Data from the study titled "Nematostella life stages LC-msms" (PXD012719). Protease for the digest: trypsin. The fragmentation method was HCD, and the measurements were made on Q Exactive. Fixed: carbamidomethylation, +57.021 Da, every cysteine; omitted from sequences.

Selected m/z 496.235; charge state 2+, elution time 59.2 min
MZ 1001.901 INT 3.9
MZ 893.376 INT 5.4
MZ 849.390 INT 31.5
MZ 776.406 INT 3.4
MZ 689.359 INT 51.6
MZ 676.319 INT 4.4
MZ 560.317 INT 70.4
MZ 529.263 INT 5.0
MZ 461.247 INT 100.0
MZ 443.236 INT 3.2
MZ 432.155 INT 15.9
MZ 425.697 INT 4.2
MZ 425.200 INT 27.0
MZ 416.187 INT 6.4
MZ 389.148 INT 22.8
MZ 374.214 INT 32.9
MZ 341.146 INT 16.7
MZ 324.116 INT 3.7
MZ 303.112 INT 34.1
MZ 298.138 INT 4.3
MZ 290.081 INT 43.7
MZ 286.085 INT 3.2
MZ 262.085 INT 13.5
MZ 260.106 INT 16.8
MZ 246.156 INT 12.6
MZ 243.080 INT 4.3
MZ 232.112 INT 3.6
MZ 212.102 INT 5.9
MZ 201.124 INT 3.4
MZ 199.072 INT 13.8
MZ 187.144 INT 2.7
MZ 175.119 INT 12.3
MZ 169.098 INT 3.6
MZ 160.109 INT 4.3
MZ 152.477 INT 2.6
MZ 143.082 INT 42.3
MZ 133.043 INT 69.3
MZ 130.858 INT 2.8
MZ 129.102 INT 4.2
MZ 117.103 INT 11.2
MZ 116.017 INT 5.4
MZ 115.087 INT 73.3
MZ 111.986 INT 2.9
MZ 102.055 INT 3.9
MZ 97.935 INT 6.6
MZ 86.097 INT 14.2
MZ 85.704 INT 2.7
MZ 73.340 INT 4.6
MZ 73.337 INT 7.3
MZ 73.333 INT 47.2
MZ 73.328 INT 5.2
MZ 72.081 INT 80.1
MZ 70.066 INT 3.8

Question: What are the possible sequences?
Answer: {"(carb)-VCEVSGAAR": "strong"}

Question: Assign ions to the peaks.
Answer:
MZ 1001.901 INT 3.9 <unknown>
MZ 893.376 INT 5.4 <unknown>
MZ 849.390 INT 31.5 <y8>
MZ 776.406 INT 3.4 <unknown>
MZ 689.359 INT 51.6 <y7>
MZ 676.319 INT 4.4 <unknown>
MZ 560.317 INT 70.4 <y6>
MZ 529.263 INT 5.0 <unknown>
MZ 461.247 INT 100.0 <y5>
MZ 443.236 INT 3.2 <y5-18>
MZ 432.155 INT 15.9 <b3>
MZ 425.697 INT 4.2 <unknown>
MZ 425.200 INT 27.0 <y8^2>
MZ 416.187 INT 6.4 <unknown>
MZ 389.148 INT 22.8 <internal CEV>
MZ 374.214 INT 32.9 <y4>
MZ 341.146 INT 16.7 <unknown>
MZ 324.116 INT 3.7 <unknown>
MZ 303.112 INT 34.1 <b2>
MZ 298.138 INT 4.3 <unknown>
MZ 290.081 INT 43.7 <internal CE>
MZ 286.085 INT 3.2 <unknown>
MZ 262.085 INT 13.5 <internal CE-28>
MZ 260.106 INT 16.8 <unknown>
MZ 246.156 INT 12.6 <y2>
MZ 243.080 INT 4.3 <unknown>
MZ 232.112 INT 3.6 <unknown>
MZ 212.102 INT 5.9 <unknown>
MZ 201.124 INT 3.4 <unknown>
MZ 199.072 INT 13.8 <unknown>
MZ 187.144 INT 2.7 <unknown>
MZ 175.119 INT 12.3 <y1>
MZ 169.098 INT 3.6 <unknown>
MZ 160.109 INT 4.3 <unknown>
MZ 152.477 INT 2.6 <unknown>
MZ 143.082 INT 42.3 <b1>
MZ 133.043 INT 69.3 <immonium C(cam)>
MZ 130.858 INT 2.8 <unknown>
MZ 129.102 INT 4.2 <unknown>
MZ 117.103 INT 11.2 <unknown>
MZ 116.017 INT 5.4 <unknown>
MZ 115.087 INT 73.3 <a1>
MZ 111.986 INT 2.9 <unknown>
MZ 102.055 INT 3.9 <immonium E>
MZ 97.935 INT 6.6 <unknown>
MZ 86.097 INT 14.2 <unknown>
MZ 85.704 INT 2.7 <unknown>
MZ 73.340 INT 4.6 <unknown>
MZ 73.337 INT 7.3 <unknown>
MZ 73.333 INT 47.2 <unknown>
MZ 73.328 INT 5.2 <unknown>
MZ 72.081 INT 80.1 <immonium V>
MZ 70.066 INT 3.8 <unknown>

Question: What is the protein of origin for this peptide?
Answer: Vitellogenin (NEMVEDRAFT_v1g205229, A7S177), residues 1403 to 1411.

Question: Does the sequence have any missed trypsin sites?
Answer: None.

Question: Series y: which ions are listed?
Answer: y1, y2, y4, y5, y6, y7 and y8.